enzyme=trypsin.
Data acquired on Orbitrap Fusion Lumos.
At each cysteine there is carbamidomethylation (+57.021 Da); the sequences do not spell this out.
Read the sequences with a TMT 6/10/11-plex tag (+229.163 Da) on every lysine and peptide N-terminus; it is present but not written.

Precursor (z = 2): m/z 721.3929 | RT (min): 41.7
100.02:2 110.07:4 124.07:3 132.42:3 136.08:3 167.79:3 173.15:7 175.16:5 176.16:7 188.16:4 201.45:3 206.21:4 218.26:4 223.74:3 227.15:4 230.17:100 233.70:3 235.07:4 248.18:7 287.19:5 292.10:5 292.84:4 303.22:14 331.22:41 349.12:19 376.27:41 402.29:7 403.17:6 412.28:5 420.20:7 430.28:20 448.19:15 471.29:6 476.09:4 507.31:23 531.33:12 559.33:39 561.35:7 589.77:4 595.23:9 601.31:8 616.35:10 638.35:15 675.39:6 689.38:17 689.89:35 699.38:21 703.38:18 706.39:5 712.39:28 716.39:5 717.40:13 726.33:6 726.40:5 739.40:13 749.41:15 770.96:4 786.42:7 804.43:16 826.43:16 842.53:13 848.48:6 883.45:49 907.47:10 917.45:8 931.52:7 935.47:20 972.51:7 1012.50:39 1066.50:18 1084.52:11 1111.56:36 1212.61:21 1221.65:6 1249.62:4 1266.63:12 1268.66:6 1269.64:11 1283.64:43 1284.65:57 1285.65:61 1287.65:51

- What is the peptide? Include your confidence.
  TVEGSTMMK
ID confidence: firm, 99%

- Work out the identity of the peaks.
  * 376.27 = y1
* 507.31 = y2
* 638.35 = y3
* 739.40 = y4
* 826.43 = y5
* 883.45 = y6
* 1012.50 = y7
* 1111.56 = y8
* 331.22 = b1
* 430.28 = b2
* 559.33 = b3
* 616.35 = b4
* 703.38 = b5
* 804.43 = b6
* 935.47 = b7
* 1066.50 = b8
* 412.28 = b2-H2O
* 786.42 = b6-H2O
* 917.45 = b7-H2O
* 303.22 = a1
* 402.29 = a2
* 531.33 = a3
* 675.39 = a5
* 907.47 = a7
* 712.39 = prec-H2O²⁺
* 230.17 = whole tag